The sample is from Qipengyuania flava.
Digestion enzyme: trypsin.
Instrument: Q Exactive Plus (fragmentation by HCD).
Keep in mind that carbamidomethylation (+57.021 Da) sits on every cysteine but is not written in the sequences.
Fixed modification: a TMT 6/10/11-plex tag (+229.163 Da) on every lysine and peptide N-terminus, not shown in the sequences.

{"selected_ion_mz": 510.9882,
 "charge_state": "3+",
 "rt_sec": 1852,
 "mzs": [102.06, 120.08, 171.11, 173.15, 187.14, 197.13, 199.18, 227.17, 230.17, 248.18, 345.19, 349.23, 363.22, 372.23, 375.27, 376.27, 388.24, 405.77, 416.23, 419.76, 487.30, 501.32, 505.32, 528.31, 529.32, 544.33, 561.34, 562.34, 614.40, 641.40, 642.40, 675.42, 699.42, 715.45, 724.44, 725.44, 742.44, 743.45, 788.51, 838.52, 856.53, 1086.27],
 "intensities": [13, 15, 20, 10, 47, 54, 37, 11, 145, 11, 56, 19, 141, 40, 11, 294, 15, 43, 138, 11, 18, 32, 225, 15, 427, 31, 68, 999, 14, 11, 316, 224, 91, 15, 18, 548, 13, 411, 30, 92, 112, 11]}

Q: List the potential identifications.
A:
  DALLTLLGEK (confidence 99%)

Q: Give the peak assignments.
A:
376.27 y1 +K
505.32 y2 +E
562.34 y3 +G
675.42 y4 +L
788.51 y5 +L
345.19 b1 +D
416.23 b2 +A
529.32 b3 +L
642.40 b4 +L
743.45 b5 +T
856.53 b6 +L
487.30 y2-H2O
544.33 y3-H2O
725.44 b5-H2O
838.52 b6-H2O
388.24 a2
501.32 a3
614.40 a4
715.45 a5
171.11 internal LG
199.18 internal LL-CO
227.17 internal LL
102.06 imm. E
230.17 cleaved tag